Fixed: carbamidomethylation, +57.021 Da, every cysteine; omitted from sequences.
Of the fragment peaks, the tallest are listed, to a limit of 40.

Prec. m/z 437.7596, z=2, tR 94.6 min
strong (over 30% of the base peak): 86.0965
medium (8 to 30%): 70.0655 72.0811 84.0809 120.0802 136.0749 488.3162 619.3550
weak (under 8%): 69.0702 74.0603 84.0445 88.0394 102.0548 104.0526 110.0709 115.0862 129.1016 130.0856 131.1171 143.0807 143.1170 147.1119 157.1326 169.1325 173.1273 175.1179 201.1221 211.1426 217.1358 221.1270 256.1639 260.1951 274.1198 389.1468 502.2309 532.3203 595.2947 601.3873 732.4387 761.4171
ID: ICLDILK
How sure: 80%
Close rivals: something else 20%
Observed mass: 873.505 Da
Explained peaks: immonium L/I at 86.0965, immonium K-NH3 at 84.0809, y(1)-H2O at 129.1016, y(1) at 147.1119, y(1)-NH3 at 130.0856, y(6) at 761.4171, CLD internal at 389.1468, y(5) at 601.3873, b(2) at 274.1198, y(2) at 260.1951, b(4) at 502.2309, immonium D at 88.0394
Probably co-isolated: AAIMSLLR, charge 2, m/z 437.76; its peaks: b(2) at 143.0807, y(1) at 175.1179, b(3) at 256.1639, y(4) at 488.3162, y(5) at 619.3550, y(6) at 732.4387

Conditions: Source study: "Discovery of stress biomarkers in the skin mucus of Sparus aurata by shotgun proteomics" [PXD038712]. The analysed material came from Sparus aurata. The sample: material: skin mucus; treatment: repeated net-handling. The protease here was trypsin. Measurements were performed with Q Exactive as the instrument.